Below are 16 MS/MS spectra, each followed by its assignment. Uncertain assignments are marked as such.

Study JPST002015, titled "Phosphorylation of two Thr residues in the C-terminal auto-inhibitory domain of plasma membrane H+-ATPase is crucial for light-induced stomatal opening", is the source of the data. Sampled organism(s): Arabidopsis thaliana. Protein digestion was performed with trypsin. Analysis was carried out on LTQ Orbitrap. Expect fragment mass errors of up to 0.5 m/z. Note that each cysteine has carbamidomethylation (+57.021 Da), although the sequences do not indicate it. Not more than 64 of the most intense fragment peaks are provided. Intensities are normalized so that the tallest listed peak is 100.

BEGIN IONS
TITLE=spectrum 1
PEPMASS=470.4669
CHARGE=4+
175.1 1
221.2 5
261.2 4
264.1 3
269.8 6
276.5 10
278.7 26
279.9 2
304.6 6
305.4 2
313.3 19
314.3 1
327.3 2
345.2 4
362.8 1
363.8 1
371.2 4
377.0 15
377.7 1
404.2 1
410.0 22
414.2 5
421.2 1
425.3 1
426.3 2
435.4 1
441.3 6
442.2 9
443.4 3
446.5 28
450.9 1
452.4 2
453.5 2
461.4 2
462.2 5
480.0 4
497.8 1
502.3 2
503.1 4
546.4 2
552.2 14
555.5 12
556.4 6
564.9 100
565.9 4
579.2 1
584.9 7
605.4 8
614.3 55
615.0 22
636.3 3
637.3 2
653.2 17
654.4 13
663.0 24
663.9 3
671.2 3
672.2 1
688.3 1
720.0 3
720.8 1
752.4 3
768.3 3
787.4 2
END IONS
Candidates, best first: unknown

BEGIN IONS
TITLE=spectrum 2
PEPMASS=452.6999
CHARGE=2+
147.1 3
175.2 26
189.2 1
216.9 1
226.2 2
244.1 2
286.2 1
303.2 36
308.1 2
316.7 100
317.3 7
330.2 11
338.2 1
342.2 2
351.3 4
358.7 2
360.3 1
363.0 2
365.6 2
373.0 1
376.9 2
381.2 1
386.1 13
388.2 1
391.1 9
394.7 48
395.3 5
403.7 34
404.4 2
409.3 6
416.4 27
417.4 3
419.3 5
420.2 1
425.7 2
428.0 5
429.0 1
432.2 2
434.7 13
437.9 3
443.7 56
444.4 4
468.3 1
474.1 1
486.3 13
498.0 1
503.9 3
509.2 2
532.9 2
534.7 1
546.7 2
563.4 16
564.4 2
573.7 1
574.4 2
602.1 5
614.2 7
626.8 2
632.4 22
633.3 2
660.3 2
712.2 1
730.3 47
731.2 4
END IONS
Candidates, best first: {"SSS[Phospho]FLQR": 0.95}
Modified residues: phosphorylation on S3; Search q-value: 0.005; Order not fixed by the main ion series: S2-S3, Q6-R7
Fragment assignments: 303.2 = y2 | 416.4 = y3 | 563.4 = y4 | 409.3 = y6^2 | 342.2 = b3 | 316.7 = y5-98^2 | 244.1 = b3-98 | 391.1 = b4-98 | 147.1 = a2 | 175.2 = y1 or b2 | 632.4 = b6-98 or y5-98 | 730.3 = y5 or b6 | 403.7 = prec-98^2 | 443.7 = prec-18^2 | 417.4 = y3 iso1 | 564.4 = y4 iso1

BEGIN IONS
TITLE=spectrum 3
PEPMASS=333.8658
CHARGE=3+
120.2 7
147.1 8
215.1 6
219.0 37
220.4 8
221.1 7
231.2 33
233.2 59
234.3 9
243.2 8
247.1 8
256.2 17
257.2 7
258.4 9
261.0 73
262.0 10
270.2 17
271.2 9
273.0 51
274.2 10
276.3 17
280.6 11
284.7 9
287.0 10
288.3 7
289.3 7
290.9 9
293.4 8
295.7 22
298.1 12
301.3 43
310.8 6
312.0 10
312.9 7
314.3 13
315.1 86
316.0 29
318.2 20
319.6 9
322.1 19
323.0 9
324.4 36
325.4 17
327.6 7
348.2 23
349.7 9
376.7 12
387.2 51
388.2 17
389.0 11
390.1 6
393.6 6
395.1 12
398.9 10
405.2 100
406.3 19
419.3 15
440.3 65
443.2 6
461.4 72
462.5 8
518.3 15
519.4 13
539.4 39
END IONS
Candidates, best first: {"DKPVVLNSK": 0.75}
Fragment assignments: 147.1 = y1 | 348.2 = y3 | 461.4 = y4 | 231.2 = y4^2 | 280.6 = y5^2 | 440.3 = b4 | 539.4 = b5 | 270.2 = b5^2 | 462.5 = y4 iso1

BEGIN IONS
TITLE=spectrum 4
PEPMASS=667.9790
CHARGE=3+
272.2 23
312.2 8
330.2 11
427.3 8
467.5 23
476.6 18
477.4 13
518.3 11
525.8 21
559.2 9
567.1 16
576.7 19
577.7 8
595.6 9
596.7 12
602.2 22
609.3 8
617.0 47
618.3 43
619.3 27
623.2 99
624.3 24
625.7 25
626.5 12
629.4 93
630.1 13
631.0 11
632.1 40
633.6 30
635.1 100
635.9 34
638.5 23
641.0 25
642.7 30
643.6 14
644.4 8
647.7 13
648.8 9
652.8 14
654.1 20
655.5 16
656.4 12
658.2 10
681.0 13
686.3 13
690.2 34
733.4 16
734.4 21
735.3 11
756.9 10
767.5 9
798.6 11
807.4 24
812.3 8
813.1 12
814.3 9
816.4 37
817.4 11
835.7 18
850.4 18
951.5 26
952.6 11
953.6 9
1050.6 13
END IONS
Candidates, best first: unknown

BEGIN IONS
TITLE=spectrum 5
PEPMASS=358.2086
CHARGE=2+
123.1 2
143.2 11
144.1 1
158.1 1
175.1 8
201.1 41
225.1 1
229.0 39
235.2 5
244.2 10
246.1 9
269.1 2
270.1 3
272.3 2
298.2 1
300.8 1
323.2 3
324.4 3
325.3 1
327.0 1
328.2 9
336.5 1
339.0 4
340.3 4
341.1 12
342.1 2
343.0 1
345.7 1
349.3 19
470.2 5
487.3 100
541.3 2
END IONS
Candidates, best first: {"DILGAAR": 0.70}
Fragment assignments: 175.1 = y1 | 246.1 = y2 | 487.3 = y5 | 244.2 = y5^2 | 229.0 = b2 | 541.3 = b6 | 201.1 = a2 | 349.3 = prec-18^2

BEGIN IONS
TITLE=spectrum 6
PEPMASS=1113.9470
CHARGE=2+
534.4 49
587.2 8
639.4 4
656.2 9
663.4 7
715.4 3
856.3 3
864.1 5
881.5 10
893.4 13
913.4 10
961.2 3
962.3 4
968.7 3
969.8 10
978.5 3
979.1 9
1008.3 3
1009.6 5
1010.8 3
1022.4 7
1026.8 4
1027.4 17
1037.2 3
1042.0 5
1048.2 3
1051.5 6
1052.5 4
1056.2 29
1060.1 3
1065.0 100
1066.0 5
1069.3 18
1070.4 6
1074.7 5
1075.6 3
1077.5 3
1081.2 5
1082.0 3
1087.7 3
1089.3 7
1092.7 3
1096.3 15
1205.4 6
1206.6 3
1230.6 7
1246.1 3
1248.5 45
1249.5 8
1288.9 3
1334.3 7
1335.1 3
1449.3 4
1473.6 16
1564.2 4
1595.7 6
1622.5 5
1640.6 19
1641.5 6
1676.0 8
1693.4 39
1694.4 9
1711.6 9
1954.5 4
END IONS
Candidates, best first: no confident match

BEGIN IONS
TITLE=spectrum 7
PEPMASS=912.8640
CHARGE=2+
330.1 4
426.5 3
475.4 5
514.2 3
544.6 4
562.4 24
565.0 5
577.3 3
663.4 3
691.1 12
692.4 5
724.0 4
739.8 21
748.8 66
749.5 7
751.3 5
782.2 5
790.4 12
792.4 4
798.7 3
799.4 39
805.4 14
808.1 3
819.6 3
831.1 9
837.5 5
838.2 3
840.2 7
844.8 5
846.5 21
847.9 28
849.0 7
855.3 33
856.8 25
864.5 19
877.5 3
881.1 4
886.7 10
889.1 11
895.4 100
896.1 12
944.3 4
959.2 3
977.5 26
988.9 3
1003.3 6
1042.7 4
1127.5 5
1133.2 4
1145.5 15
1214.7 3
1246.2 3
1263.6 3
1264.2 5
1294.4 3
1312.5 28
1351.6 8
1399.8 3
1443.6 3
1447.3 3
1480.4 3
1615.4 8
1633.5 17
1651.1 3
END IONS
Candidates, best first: not identified

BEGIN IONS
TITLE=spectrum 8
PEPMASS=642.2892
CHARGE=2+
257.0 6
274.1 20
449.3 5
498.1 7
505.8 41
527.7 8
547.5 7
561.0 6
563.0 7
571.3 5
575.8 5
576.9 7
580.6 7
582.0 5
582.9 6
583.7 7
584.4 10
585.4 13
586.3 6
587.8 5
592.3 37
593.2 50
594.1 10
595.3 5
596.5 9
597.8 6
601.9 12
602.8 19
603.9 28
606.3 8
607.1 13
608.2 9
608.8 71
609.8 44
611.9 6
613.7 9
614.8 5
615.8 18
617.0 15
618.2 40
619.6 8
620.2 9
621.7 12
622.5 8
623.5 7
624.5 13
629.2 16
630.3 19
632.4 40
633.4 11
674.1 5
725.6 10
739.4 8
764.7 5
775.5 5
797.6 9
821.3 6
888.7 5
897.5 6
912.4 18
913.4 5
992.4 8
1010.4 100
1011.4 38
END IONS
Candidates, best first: {"LCPS[Phospho]PLSQSSK": 0.20, "LCPSPLS[Phospho]QSSK": 0.15}
The peaks do not settle the modification site.
Fragment assignments, taking the likeliest candidate: 449.3 = y4 | 1010.4 = y9 | 505.8 = y9^2 | 274.1 = b2 | 912.4 = y9-98 | 992.4 = y9-18 | 593.2 = prec-98^2 | 1011.4 = y9 iso1

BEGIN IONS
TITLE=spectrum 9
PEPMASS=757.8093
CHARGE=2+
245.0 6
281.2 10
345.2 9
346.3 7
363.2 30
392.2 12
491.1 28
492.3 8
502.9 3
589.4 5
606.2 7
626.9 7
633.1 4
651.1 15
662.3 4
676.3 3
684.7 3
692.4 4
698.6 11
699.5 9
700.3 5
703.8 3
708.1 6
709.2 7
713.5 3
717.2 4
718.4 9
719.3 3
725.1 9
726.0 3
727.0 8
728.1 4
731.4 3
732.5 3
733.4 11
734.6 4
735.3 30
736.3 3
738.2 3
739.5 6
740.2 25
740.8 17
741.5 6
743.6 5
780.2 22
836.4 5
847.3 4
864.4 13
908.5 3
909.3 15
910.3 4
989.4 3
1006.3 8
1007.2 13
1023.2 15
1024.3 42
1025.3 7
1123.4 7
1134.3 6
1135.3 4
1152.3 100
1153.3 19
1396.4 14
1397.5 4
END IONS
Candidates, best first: no peptide assigned

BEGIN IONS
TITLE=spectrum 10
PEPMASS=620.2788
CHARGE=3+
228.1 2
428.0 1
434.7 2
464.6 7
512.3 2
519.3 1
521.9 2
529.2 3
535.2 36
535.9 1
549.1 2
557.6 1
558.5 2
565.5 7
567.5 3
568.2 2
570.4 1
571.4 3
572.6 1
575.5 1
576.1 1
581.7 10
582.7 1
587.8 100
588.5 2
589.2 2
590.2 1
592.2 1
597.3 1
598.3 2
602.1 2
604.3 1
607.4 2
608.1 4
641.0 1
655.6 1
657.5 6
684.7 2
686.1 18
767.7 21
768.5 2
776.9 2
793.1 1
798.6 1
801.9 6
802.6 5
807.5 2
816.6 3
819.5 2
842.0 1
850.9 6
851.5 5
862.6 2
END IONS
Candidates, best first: {"SAS[Phospho]YGALSDHQFSRPR": 0.95}
Modified residues: phosphorylation on S3; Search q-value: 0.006; Order not fixed by the main ion series: S1-A2, A6-L7, S8-H10, Q11-R16
Fragment assignments: 565.5 = y9^2 | 657.5 = y11^2 | 686.1 = y12^2 | 767.7 = y13^2 | 850.9 = y14^2 | 535.2 = b10^2 | 801.9 = y14-98^2 | 587.8 = prec-98^3

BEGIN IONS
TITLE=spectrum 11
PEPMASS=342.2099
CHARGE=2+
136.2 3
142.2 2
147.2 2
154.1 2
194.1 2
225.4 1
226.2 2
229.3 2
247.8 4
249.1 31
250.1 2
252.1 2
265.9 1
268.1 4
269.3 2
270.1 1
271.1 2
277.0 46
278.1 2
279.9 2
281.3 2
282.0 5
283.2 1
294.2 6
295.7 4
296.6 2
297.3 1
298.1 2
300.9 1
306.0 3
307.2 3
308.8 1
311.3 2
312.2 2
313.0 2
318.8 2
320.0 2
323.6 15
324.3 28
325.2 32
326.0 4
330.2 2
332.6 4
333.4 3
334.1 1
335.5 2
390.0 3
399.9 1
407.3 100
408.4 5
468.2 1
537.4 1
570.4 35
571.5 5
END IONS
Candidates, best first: no reliable match

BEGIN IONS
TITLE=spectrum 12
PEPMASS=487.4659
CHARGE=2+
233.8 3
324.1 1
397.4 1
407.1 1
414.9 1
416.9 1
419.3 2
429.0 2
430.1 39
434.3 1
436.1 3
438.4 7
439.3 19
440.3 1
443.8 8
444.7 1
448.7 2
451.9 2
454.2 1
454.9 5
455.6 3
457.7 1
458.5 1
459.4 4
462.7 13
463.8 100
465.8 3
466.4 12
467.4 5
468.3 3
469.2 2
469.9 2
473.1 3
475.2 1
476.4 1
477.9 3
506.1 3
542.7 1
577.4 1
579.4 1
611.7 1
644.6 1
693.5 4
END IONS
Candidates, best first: no reliable match

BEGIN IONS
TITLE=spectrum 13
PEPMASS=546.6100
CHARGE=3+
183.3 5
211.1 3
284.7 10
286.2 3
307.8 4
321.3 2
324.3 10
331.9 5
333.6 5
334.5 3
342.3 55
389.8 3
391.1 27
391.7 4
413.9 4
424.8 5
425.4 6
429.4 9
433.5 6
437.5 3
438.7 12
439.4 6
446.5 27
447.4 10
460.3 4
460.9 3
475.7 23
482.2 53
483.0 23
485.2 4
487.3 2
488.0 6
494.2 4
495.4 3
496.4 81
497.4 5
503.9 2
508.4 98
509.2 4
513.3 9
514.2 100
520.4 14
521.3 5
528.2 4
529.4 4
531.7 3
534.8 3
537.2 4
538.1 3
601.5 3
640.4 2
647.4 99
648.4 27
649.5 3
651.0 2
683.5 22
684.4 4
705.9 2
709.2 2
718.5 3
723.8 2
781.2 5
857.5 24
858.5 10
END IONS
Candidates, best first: {"DGERRS[Phospho]PLPLVYR": 0.75}
Fragment assignments: 647.4 = y5 | 324.3 = y5^2 | 857.5 = y7 | 429.4 = y7^2 | 446.5 = y10^3 | 508.4 = y12^3 | 781.2 = b6 | 496.4 = b8^2 | 651.0 = b11^2 | 342.3 = b6-98^2 | 683.5 = b12-98^2 | 391.1 = b6^2 or b7-98^2 | 514.2 = prec-98^3 | 648.4 = y5 iso1 | 858.5 = y7 iso1

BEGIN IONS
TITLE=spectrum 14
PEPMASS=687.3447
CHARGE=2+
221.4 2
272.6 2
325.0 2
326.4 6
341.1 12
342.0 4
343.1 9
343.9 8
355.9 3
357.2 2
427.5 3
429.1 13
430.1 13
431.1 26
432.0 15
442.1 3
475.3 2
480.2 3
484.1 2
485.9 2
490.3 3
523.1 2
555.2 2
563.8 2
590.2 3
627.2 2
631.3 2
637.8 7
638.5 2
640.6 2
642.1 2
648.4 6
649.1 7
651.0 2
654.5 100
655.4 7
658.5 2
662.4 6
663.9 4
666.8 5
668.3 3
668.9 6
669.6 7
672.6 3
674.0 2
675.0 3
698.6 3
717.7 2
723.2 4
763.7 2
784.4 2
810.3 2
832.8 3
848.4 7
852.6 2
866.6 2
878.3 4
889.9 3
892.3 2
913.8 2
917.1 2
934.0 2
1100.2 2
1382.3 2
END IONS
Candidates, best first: no confident match

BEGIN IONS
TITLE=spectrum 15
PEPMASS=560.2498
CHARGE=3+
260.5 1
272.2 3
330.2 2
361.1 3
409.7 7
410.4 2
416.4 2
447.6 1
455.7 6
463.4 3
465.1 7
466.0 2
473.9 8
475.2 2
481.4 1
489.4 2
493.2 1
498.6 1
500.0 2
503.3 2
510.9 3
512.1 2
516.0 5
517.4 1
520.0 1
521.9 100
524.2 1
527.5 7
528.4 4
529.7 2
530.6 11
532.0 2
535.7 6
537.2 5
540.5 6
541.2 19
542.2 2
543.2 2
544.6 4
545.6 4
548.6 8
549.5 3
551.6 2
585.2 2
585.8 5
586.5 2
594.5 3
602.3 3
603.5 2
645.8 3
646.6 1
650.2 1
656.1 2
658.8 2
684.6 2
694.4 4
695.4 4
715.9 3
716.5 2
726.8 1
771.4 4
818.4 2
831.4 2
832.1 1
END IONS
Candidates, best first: {"QYAEQIQGGS[Phospho]QHPR": 0.95}
Modified residues: phosphorylation on S10; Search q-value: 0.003; Order not fixed by the main ion series: Q1-Y2, E4-Q5, G8-S10, Q11-H12, P13-R14
Fragment assignments: 272.2 = y2 | 537.2 = y4 | 818.4 = y7 | 409.7 = y7^2 | 473.9 = y8^2 | 530.6 = y9^2 | 658.8 = y11^2 | 694.4 = y12^2 | 602.3 = b5-18

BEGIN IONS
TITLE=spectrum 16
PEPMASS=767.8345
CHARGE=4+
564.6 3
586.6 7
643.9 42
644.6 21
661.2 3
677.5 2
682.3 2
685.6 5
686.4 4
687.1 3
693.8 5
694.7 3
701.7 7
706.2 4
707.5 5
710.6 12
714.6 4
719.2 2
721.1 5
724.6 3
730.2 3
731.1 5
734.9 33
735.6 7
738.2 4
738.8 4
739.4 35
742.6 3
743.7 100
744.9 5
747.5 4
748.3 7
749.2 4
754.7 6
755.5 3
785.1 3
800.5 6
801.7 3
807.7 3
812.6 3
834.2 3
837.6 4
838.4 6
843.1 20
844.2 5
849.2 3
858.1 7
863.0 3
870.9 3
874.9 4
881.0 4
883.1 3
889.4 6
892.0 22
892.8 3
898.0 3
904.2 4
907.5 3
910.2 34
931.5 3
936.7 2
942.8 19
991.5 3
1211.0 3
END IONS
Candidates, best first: {"DQSECKIEHEDS[Phospho]EDDRPLSSILSGNK": 0.75, "DQS[Phospho]ECKIEHEDSEDDRPLSSILSGNK": 0.05}
The peaks do not settle the modification site.
Fragment assignments, taking the likeliest candidate: 643.9 = y12^2 | 942.8 = y24^3 | 748.3 = b6 | 892.0 = b14^2 | 843.1 = b14-98^2 | 743.7 = prec-98^4